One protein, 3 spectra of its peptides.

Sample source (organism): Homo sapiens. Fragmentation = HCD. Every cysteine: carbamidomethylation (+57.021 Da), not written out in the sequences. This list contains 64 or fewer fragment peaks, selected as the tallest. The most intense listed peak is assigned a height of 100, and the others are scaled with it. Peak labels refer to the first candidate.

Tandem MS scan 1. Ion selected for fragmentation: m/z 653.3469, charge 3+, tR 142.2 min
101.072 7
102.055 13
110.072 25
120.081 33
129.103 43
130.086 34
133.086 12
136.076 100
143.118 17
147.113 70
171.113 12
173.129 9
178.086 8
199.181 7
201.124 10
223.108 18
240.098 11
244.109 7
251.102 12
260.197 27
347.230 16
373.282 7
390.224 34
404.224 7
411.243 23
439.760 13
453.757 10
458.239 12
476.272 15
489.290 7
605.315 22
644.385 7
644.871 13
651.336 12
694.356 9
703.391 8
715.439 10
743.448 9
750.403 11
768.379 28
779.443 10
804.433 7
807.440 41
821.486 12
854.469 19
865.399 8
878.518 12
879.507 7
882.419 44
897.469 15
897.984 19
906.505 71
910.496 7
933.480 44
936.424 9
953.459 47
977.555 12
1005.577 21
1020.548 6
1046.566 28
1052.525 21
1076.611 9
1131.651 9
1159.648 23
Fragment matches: {"y1": 147.113, "y2": 260.197, "y3": 347.230, "y4": 476.272, "y5": 605.315, "y6": 768.379, "y7": 882.419, "y8": 953.459, "y9": 1052.525, "y15 2+": 854.469, "y16 2+": 897.984, "b2": 251.102, "b6": 694.356, "b7": 807.440, "b7 2+": 404.224, "b8": 906.505, "b8 2+": 453.757, "b9": 1005.577, "b10": 1076.611, "y1-H2O": 129.103, "y1-NH3": 130.086, "y7-NH3": 865.399, "y8-NH3": 936.424, "a2": 223.108, "a7": 779.443, "int. VA-CO": 143.118, "int. VA": 171.113, "int. SL-CO": 173.129, "int. SL": 201.124, "imm(E)": 102.055, "imm(Y)": 136.076}
Assignment: YSSLRSIVVANYEESIK
ID confidence: confident

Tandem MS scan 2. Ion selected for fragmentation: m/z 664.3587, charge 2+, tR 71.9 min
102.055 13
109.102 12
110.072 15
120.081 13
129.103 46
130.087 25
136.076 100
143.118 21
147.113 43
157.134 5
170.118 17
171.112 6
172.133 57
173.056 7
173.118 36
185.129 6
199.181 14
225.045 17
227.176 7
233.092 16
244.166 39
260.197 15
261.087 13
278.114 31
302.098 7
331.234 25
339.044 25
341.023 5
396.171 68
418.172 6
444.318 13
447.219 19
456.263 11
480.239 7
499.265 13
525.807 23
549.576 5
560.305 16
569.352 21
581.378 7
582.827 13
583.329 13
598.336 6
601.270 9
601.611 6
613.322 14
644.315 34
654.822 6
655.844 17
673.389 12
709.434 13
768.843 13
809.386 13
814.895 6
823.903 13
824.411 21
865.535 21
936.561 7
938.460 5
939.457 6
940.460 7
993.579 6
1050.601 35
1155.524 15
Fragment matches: {"y1": 147.113, "y2": 260.197, "y3": 331.234, "y4": 444.318, "y5": 581.378, "y6": 709.434, "y8": 865.535, "y9": 936.561, "y10": 993.579, "y11": 1050.601, "y11 2+": 525.807, "y12 2+": 582.827, "b2": 278.114, "y1-H2O": 129.103, "y1-NH3": 130.087, "b2-NH3": 261.087, "b7-H2O": 601.270, "p-NH3 2+": 655.844, "imm(H)": 110.072, "imm(Y)": 136.076, "y12 2+ M+1": 583.329}
Assignment: YNGGAGVQHIALK
ID confidence: confident

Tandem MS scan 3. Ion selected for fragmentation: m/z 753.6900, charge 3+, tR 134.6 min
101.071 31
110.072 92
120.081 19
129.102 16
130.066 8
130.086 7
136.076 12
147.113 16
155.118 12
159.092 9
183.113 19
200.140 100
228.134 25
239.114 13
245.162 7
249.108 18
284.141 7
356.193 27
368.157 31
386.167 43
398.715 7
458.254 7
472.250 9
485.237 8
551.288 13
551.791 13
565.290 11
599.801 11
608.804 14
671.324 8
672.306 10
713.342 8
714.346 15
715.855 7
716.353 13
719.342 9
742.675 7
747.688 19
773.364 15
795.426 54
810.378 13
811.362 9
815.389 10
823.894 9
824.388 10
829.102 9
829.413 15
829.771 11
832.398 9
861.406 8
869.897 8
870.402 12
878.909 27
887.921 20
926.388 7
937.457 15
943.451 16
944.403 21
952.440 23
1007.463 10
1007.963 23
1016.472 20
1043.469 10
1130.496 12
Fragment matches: {"y2": 249.108, "y3": 386.167, "y4": 485.237, "y6": 714.346, "y8": 944.403, "y9": 1043.469, "y10": 1130.496, "y13 2+": 810.378, "y14 2+": 878.909, "y15 2+": 952.440, "y16 2+": 1016.472, "b2": 228.134, "b3": 356.193, "b6 2+": 398.715, "b7 2+": 472.250, "b8 2+": 565.290, "b9 2+": 608.804, "b11 2+": 715.855, "b12 2+": 773.364, "b13 2+": 823.894, "b14 2+": 887.921, "b15 2+": 937.457, "y3-H2O": 368.157, "y7-H2O": 811.362, "y8-H2O": 926.388, "y14-H2O 2+": 869.897, "y14-NH3 2+": 870.402, "y16-H2O 2+": 1007.463, "y16-NH3 2+": 1007.963, "b9-H2O 2+": 599.801, "a2": 200.140, "p-H2O 3+": 747.688, "int. HT": 239.114, "imm(Q)": 101.071, "imm(H)": 110.072, "imm(F)": 120.081, "imm(W)": 159.092, "b13 2+ M+1": 824.388}
Assignment: NLQFHRFWSVDDTQVHTE
ID confidence: confident

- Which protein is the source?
  4-hydroxyphenylpyruvate dioxygenase (HPD, P32754).

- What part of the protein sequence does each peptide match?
  NLQFHRFWSVDDTQVHTE (203-220), YSSLRSIVVANYEESIK (221-237), YNGGAGVQHIALK (258-270).

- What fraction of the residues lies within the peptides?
  Residue count: 48 covered of 393 total (12%).